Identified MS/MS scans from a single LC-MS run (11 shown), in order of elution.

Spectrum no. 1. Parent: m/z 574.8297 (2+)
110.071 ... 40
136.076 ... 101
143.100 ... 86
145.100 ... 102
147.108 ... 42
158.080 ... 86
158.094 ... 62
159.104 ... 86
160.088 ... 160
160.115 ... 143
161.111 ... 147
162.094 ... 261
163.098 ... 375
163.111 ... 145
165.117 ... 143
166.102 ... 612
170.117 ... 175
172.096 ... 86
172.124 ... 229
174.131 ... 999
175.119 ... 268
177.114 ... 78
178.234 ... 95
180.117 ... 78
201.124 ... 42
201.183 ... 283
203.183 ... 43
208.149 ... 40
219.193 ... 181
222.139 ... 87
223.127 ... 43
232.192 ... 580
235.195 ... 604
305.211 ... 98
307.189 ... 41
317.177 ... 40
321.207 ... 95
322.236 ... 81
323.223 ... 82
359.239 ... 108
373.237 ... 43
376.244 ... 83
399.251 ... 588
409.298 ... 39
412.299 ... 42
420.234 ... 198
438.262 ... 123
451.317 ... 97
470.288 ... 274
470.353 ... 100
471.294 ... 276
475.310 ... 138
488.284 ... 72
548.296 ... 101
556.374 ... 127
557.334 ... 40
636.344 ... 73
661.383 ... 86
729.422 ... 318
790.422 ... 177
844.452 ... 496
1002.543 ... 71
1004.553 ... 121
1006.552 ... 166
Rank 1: [+304.2054]-DGALELAR
Estimated confidence: probable, 90%
Modified residues: an iTRAQ 8-plex tag on the N-terminus; Precursor error: -4.8 ppm; Bonds covered: 5 of 7
Fragment ions:
* 175.119 = y1 +R
* 359.239 = y3 +LA
* 488.284 = y4 +E
* 729.422 = y7 +GAL
* 420.234 = b1 +[+304.2054]-D
* 548.296 = b3 +GA
* 661.383 = b4 +L
* 790.422 = b5 +E
* 158.094 = y1-17
* 305.211 = whole tag

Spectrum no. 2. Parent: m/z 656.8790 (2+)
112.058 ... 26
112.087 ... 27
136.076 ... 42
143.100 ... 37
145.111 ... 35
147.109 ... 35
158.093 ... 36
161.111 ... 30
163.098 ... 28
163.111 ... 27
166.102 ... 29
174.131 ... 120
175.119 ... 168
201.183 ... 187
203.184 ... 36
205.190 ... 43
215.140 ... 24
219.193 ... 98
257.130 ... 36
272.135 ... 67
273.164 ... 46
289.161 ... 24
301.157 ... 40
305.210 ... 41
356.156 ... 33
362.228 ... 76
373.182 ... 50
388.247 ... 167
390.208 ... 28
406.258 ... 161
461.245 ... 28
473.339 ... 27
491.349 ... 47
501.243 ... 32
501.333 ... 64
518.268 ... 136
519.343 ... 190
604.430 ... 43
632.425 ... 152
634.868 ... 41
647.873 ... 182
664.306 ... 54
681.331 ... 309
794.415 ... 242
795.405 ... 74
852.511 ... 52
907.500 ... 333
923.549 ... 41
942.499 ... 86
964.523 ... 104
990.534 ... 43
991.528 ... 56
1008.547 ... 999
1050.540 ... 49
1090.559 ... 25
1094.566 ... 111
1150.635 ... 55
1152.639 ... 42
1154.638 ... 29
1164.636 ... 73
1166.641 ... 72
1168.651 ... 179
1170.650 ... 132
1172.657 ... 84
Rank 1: [+304.2054]-TLIYGATNR
Estimated confidence: confident, 99%
Modified residues: an iTRAQ 8-plex tag on the N-terminus; Precursor error: -1.5 ppm; Bonds covered: 8 of 8; Source protein: Ig lamda chain variable region (A0A6B9SF49); Residues: 50-58
Fragment ions:
* 175.119 = y1 +R
* 289.161 = y2 +N
* 390.208 = y3 +T
* 461.245 = y4 +A
* 518.268 = y5 +G
* 681.331 = y6 +Y
* 794.415 = y7 +I
* 907.500 = y8 +L
* 406.258 = b1 +[+304.2054]-T
* 519.343 = b2 +L
* 632.425 = b3 +I
* 852.511 = b5 +YG
* 923.549 = b6 +A
* 158.093 = y1-17
* 272.135 = y2-17
* 373.182 = y3-17
* 501.243 = y5-17
* 664.306 = y6-17
* 501.333 = b2-18
* 491.349 = a2
* 604.430 = a3
* 647.873 = precursor-18^2
* 112.087 = imm R-17
* 136.076 = imm Y
* 305.210 = whole tag

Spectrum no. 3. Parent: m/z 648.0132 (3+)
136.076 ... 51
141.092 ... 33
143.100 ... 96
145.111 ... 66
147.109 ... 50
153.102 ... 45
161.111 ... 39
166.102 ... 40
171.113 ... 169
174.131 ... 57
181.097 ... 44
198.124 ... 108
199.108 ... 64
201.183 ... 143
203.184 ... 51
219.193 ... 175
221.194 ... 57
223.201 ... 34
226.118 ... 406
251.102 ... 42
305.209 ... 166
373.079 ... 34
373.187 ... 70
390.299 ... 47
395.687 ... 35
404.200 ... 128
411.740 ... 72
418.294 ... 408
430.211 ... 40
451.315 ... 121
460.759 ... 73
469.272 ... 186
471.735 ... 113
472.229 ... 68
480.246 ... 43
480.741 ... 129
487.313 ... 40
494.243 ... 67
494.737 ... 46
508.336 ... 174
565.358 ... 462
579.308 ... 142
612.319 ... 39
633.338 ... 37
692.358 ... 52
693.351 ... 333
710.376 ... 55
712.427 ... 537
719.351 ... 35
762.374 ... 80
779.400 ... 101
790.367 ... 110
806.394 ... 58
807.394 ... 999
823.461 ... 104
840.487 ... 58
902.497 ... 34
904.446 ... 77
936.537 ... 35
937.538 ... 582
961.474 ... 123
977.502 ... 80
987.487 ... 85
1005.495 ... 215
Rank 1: [+304.2054]-LC[+58.0055]NNPTPQFGGK[+304.2054]
Estimated confidence: probable, 90%
Source protein: Thrombospondin-1 (THBS1, A0A3Q1MQV3); Residues: 518-529
Fragment ions:
* 451.315 = y1 +K[+304.2054]
* 508.336 = y2 +G
* 565.358 = y3 +G
* 712.427 = y4 +F
* 840.487 = y5 +Q
* 937.538 = y6 +P
* 469.272 = y6^2
* 418.294 = b1 +[+304.2054]-L
* 579.308 = b2 +C[+58.0055]
* 693.351 = b3 +N
* 807.394 = b4 +N
* 904.446 = b5 +P
* 1005.495 = b6 +T
* 823.461 = y5-17
* 460.759 = y6-17^2
* 790.367 = b4-17
* 987.487 = b6-18
* 390.299 = a1
* 779.400 = a4
* 977.502 = a6
* 171.113 = int(PT-28)
* 181.097 = int(PT-18)
* 198.124 = int(PQ-28)
* 199.108 = int(PT)
* 226.118 = int(PQ)
* 373.187 = int(PQF)
* 305.209 = whole tag

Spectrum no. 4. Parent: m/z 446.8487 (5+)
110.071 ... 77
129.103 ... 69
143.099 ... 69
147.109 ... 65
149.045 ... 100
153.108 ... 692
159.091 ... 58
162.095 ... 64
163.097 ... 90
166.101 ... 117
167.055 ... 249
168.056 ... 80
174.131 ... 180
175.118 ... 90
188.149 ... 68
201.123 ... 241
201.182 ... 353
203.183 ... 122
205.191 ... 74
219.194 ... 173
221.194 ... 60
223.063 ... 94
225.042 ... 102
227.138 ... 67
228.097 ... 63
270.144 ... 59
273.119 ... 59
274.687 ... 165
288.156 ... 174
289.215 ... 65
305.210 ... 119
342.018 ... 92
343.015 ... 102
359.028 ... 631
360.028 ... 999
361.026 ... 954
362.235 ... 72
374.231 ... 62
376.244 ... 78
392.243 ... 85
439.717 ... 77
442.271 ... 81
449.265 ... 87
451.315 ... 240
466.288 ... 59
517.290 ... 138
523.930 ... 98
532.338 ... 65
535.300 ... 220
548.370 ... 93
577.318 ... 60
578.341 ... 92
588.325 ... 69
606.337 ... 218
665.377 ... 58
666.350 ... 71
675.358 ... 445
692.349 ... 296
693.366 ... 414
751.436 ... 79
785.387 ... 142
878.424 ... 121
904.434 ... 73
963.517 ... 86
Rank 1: [+304.2054]-SGQDPDHFRPAGLPK[+304.2054]
Estimated confidence: probable, 90%
Modified residues: an iTRAQ 8-plex tag on the N-terminus and an iTRAQ 8-plex tag on K15; Precursor error: -2.0 ppm; Bonds covered: 8 of 14; Source protein: Serum amyloid A-4 protein (SAA4, Q32L76); Residues: 113-127
Fragment ions:
* 451.315 = y1 +K[+304.2054]
* 548.370 = y2 +P
* 274.687 = y2^2
* 392.243 = b1 +[+304.2054]-S
* 449.265 = b2 +G
* 577.318 = b3 +Q
* 692.349 = b4 +D
* 904.434 = b6 +PD
* 785.387 = b12^2
* 523.930 = b12^3
* 110.071 = imm H
* 305.210 = whole tag

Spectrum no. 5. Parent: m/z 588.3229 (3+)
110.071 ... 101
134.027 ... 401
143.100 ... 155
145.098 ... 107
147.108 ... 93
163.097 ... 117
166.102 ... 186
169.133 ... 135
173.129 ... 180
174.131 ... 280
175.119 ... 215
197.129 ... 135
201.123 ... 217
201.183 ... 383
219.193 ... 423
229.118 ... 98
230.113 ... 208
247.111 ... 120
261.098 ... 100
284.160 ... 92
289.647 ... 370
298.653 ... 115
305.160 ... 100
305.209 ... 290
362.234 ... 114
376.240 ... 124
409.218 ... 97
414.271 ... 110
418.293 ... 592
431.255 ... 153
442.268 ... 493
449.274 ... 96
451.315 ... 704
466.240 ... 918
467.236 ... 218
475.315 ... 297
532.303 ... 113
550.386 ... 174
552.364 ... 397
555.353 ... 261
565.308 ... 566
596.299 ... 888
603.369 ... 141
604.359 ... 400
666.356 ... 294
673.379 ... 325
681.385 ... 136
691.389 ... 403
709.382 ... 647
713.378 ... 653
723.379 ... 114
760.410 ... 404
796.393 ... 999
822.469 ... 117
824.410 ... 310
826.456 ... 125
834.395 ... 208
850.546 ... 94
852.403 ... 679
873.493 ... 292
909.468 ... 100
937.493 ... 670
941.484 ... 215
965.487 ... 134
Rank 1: [+304.2054]-GSM[+15.9949]ILDIC[+58.0055]TK[+304.2054]
Estimated confidence: probable, 90%
Source protein: Complement C3 (C3, Q2UVX4); Residues: 1381-1390
Fragment ions:
* 451.315 = y1 +K[+304.2054]
* 552.364 = y2 +T
* 713.378 = y3 +C[+58.0055]
* 826.456 = y4 +I
* 941.484 = y5 +D
* 362.234 = b1 +[+304.2054]-G
* 596.299 = b3 +SM[+15.9949]
* 709.382 = b4 +I
* 822.469 = b5 +L
* 937.493 = b6 +D
* 431.255 = b2-18
* 532.303 = b3-64
* 873.493 = b6-64
* 681.385 = a4
* 305.209 = whole tag

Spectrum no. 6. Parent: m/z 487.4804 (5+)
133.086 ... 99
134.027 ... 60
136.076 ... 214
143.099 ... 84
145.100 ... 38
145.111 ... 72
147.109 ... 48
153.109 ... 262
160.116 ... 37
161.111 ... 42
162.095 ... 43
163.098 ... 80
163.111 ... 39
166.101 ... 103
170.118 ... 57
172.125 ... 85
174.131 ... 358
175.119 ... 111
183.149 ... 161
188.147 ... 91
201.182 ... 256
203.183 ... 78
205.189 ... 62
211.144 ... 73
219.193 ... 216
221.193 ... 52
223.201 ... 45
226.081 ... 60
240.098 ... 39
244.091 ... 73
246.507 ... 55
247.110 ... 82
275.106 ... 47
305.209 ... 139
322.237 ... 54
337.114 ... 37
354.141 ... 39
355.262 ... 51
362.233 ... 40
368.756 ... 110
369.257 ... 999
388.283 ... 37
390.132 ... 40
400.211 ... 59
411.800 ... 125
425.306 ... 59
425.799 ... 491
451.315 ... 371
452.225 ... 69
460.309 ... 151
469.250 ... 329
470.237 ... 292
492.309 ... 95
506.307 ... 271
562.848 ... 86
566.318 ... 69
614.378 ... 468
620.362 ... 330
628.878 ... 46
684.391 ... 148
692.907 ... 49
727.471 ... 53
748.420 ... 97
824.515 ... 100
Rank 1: [+304.2054]-K[+304.2054]IC[+58.0055]LDQQNPLYK[+304.2054]
Estimated confidence: probable, 90%
Fragment ions:
* 451.315 = y1 +K[+304.2054]
* 614.378 = y2 +Y
* 824.515 = y4 +PL
* 369.257 = b1^2 +[+304.2054]-K[+304.2054]
* 425.799 = b2^2 +I
* 506.307 = b3^2 +C[+58.0055]
* 562.848 = b4^2 +L
* 620.362 = b5^2 +D
* 684.391 = b6^2 +Q
* 748.420 = b7^2 +Q
* 183.149 = int(PL-28)
* 211.144 = int(PL)
* 244.091 = int(DQ)
* 247.110 = int(IC[+58.0055]-28)
* 275.106 = int(IC[+58.0055])
* 390.132 = int(C[+58.0055]LD)
* 136.076 = imm Y
* 305.209 = whole tag

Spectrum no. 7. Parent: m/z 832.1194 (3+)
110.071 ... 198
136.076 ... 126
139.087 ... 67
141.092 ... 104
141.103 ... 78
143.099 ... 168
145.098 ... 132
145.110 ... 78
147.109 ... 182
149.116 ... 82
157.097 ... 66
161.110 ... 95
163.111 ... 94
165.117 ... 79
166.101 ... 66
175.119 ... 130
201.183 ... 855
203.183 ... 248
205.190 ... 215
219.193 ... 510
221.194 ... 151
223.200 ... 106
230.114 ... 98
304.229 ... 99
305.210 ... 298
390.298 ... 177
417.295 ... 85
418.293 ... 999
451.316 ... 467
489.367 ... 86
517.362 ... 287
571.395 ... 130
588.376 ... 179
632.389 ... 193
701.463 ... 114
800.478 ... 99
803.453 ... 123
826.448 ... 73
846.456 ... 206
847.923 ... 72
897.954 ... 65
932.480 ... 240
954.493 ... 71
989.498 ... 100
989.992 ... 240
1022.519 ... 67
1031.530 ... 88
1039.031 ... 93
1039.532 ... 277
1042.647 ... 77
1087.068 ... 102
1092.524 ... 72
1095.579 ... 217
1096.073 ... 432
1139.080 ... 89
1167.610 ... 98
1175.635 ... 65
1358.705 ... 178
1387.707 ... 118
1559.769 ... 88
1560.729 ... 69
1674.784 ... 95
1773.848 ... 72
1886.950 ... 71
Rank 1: [+304.2054]-LVNGDTSC[+58.0055]SGRLEVLHK[+304.2054]
Estimated confidence: probable, 90%
Source protein: CD5 molecule like (CD5L, A6QNW7); Residues: 345-361
Fragment ions:
* 451.316 = y1 +K[+304.2054]
* 588.376 = y2 +H
* 701.463 = y3 +L
* 1042.647 = y6 +LEV
* 846.456 = y12^2
* 932.480 = y14^2 +GD
* 989.498 = y15^2 +N
* 1039.031 = y16^2 +V
* 418.293 = b1 +[+304.2054]-L
* 517.362 = b2 +V
* 803.453 = b5 +NGD
* 847.923 = b13^2
* 1022.519 = b16^2 +VLH
* 390.298 = a1
* 489.367 = a2
* 826.448 = precursor-17^3
* 110.071 = imm H
* 305.210 = whole tag

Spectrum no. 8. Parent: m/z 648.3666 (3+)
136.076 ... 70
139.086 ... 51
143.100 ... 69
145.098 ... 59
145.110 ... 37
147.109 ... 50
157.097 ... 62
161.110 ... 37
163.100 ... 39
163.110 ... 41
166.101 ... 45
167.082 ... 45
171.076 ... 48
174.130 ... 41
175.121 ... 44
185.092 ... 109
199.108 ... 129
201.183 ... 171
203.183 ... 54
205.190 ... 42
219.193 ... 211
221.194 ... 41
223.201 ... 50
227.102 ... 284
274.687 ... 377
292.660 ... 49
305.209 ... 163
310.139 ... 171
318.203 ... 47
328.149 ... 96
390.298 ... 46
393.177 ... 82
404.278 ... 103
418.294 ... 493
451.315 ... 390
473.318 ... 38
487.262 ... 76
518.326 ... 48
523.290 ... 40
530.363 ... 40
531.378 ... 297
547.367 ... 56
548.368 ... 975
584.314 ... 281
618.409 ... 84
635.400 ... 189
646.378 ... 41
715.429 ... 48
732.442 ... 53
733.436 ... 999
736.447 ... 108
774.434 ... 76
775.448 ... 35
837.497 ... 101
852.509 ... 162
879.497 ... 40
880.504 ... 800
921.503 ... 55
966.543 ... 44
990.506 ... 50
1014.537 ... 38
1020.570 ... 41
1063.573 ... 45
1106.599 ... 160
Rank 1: [+304.2054]-LISDFPETTSPK[+304.2054]
Estimated confidence: confident, 99%
Modified residues: an iTRAQ 8-plex tag on the N-terminus and an iTRAQ 8-plex tag on K12; Precursor error: -4.8 ppm; Bonds covered: 11 of 11
Fragment ions:
* 451.315 = y1 +K[+304.2054]
* 548.368 = y2 +P
* 274.687 = y2^2
* 635.400 = y3 +S
* 318.203 = y3^2
* 736.447 = y4 +T
* 837.497 = y5 +T
* 966.543 = y6 +E
* 418.294 = b1 +[+304.2054]-L
* 531.378 = b2 +I
* 618.409 = b3 +S
* 733.436 = b4 +D
* 880.504 = b5 +F
* 1106.599 = b7 +PE
* 523.290 = y7-18^2
* 715.429 = b4-18
* 390.298 = a1
* 852.509 = a5
* 157.097 = int(SP-28)
* 167.082 = int(SP-18)
* 185.092 = int(SP)
* 199.108 = int(PE-28)
* 227.102 = int(PE)
* 310.139 = int(PET-18)
* 328.149 = int(PET)
* 305.209 = whole tag

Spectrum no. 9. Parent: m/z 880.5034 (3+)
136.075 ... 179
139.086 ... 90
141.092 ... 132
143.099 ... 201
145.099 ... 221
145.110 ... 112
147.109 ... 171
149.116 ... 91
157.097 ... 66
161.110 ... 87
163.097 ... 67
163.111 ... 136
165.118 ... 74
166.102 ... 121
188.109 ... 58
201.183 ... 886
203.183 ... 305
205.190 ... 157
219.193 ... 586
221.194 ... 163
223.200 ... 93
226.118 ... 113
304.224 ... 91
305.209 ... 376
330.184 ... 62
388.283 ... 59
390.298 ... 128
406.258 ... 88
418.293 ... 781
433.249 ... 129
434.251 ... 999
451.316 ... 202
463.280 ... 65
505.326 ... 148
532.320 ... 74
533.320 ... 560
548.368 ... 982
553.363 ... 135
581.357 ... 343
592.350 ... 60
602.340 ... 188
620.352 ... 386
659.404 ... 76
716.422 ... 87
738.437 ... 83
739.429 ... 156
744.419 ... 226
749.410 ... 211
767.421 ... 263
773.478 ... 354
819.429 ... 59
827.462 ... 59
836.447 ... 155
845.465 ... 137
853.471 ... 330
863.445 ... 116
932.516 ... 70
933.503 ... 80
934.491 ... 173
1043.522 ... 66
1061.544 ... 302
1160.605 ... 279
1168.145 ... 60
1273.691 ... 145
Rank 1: [+304.2054]-LYYTSEVIK[+304.2054]C[+58.0055]PQPK[+304.2054]
Estimated confidence: probable, 90%
Source protein: Complement C1r subcomponent (C1R, A0A3Q1MGP1); Residues: 314-327
Fragment ions:
* 451.316 = y1 +K[+304.2054]
* 548.368 = y2 +P
* 773.478 = y4 +PQ
* 934.491 = y5 +C[+58.0055]
* 418.293 = b1 +[+304.2054]-L
* 581.357 = b2 +Y
* 744.419 = b3 +Y
* 845.465 = b4 +T
* 1061.544 = b6 +SE
* 1160.605 = b7 +V
* 1273.691 = b8 +I
* 659.404 = y3-17
* 827.462 = b4-18
* 1043.522 = b6-18
* 390.298 = a1
* 553.363 = a2
* 716.422 = a3
* 819.429 = int(K[+304.2054]C[+58.0055]PQ)
* 136.075 = imm Y
* 305.209 = whole tag

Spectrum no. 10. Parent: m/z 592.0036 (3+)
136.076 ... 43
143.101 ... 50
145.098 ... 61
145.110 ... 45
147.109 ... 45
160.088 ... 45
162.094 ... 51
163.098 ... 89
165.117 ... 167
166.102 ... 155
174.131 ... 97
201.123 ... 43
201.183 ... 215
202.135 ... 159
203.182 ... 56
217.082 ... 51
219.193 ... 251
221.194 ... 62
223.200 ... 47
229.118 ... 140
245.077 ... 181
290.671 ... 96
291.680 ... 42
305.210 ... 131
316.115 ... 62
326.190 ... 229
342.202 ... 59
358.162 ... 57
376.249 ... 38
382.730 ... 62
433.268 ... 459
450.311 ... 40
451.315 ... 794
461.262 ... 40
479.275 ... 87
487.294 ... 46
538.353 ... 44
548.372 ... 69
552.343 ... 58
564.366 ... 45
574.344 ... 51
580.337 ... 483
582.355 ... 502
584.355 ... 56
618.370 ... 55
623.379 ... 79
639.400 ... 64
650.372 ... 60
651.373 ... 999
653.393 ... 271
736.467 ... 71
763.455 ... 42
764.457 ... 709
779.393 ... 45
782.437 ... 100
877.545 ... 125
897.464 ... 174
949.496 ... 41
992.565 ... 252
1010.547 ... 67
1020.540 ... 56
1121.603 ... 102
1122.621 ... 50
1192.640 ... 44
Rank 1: [+304.2054]-QFAILDEAMK[+304.2054]
Estimated confidence: confident, 99%
Modified residues: an iTRAQ 8-plex tag on the N-terminus and an iTRAQ 8-plex tag on K10; Precursor error: -3.7 ppm; Bonds covered: 9 of 9; Source protein: Vitamin K-dependent protein S (PROS1, P07224); Residues: 602-611
Fragment ions:
* 451.315 = y1 +K[+304.2054]
* 582.355 = y2 +M
* 291.680 = y2^2
* 653.393 = y3 +A
* 782.437 = y4 +E
* 897.464 = y5 +D
* 1010.547 = y6 +L
* 433.268 = b1 +[+304.2054]-Q
* 580.337 = b2 +F
* 651.373 = b3 +A
* 764.457 = b4 +I
* 877.545 = b5 +L
* 992.565 = b6 +D
* 1121.603 = b7 +E
* 1192.640 = b8 +A
* 552.343 = a2
* 623.379 = a3
* 736.467 = a4
* 201.123 = int(LD-28)
* 217.082 = int(DE-28)
* 229.118 = int(LD)
* 245.077 = int(DE)
* 316.115 = int(DEA)
* 342.202 = int(ILD)
* 358.162 = int(LDE)
* 305.210 = whole tag

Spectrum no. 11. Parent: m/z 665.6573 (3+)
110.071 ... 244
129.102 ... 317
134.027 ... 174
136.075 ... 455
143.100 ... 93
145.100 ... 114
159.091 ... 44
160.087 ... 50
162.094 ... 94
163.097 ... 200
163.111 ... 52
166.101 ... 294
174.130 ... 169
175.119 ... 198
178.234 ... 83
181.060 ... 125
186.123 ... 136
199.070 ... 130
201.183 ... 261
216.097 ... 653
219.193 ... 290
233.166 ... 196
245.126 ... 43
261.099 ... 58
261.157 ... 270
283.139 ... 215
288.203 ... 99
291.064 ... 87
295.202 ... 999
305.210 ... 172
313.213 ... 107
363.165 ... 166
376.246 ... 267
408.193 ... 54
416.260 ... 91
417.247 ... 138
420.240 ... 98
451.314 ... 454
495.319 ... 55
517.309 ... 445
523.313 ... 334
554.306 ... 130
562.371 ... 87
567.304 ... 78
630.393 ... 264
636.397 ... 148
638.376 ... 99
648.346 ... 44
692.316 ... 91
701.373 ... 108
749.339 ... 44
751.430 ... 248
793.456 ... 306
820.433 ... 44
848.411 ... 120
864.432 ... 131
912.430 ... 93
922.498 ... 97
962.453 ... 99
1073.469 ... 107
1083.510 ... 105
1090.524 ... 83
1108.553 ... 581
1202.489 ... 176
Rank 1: [+304.2054]-AFLDC[+58.0055]C[+58.0055]EYITQLR
Estimated confidence: probable, 90%
Fragment ions:
* 175.119 = y1 +R
* 288.203 = y2 +L
* 416.260 = y3 +Q
* 517.309 = y4 +T
* 630.393 = y5 +I
* 793.456 = y6 +Y
* 922.498 = y7 +E
* 1083.510 = y8 +C[+58.0055]
* 376.246 = b1 +[+304.2054]-A
* 523.313 = b2 +F
* 636.397 = b3 +L
* 751.430 = b4 +D
* 912.430 = b5 +C[+58.0055]
* 1073.469 = b6 +C[+58.0055]
* 1202.489 = b7 +E
* 495.319 = a2
* 136.075 = imm Y
* 305.210 = whole tag

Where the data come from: Organism: Bos taurus. Serum depleted of abundant proteins (ProteoMiner), trypsin digested, iTRAQ 8-plex labelled, pooled, high-pH reversed-phase fractionated; nanoLC C18 on Orbitrap Fusion Lumos, positive DDA. Conditions of this sample: material: serum; extract: abundant protein depletion (ProteoMiner), tryptic peptides. The proteins had been digested by trypsin. Note that fragmentation was by HCD.